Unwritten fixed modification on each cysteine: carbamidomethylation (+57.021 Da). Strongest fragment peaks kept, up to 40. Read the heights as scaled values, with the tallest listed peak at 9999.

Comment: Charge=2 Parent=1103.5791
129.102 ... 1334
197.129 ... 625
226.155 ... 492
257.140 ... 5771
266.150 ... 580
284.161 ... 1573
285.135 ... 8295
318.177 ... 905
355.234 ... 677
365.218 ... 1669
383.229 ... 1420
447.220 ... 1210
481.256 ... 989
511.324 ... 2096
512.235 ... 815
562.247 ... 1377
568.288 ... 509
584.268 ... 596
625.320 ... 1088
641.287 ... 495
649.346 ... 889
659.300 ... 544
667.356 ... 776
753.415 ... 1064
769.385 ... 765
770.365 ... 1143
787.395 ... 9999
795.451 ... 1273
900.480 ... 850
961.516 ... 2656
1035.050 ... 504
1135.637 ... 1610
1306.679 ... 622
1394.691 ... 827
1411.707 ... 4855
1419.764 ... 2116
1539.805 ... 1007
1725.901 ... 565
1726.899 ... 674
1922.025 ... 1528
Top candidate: HFPVSVKPGEEVIPKDENGK, firm
Matched intensity: 92% | Cleavages seen: 11 of 19 | Measured neutral mass: 2205.144 Da | Residues the ladder does not order: P3-V4, P8-V12, P14-K15, N18-K20
Peak assignments:
- 318.177: y3
- 447.220: y4
- 562.247: y5
- 787.395: y7
- 900.480: y8
- 1411.707: y13
- 1539.805: y14
- 1725.901: y16
- 1922.025: y18
- 961.516: y18(2+)
- 1035.050: y19(2+)
- 285.135: b2
- 481.256: b4
- 568.288: b5
- 667.356: b6
- 795.451: b7
- 1306.679: b12
- 1419.764: b13
- 129.102: y1-H2O
- 769.385: y7-H2O
- 770.365: y7-NH3
- 1394.691: y13-NH3
- 649.346: b6-H2O
- 257.140: a2
- 197.129: internal PV
- 226.155: internal KP
- 266.150: internal PVS-H2O
- 284.161: internal PVS
- 383.229: internal PVSV
- 511.324: internal PVSVK
- 512.235: internal PGEEV
- 584.268: internal PKDEN
- 625.320: internal PGEEVI
- 641.287: internal PKDENG
- 1726.899: y16 13C

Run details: The specimen is from Homo sapiens. The sample: clinical group: histologically normal; time: fetal; material: liver; extract: basic reversed-phase peptide fractionation; method: basic reversed-phase fractionation, LTQ Orbitrap Elite; fraction: 05. Frag. method: HCD.